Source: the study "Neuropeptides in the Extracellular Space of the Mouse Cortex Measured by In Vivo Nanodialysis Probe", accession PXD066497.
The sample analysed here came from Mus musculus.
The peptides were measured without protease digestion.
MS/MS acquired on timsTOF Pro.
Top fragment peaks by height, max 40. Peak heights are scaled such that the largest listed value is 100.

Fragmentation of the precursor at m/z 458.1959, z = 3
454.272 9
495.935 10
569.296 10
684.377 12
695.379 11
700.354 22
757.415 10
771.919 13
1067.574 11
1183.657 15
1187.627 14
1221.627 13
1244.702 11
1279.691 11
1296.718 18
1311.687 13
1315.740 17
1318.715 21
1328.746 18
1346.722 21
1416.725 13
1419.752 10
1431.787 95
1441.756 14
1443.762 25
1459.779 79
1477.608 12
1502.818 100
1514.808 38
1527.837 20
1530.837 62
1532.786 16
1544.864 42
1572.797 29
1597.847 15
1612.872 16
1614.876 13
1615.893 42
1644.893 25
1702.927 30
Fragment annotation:
454.27,y4
569.30,y5
700.35,y6
Peptide matches:
1) QDQEGDMDHGLK: 90%
PTMs: none; Elemental formula: C54H85N17O23S; Precursor error: -4.8 ppm; Explained intensity: 4%; Cleavages seen: 3 of 11; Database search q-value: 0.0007; Organism: Mus musculus; Precursor neutral mass: 1371.566 Da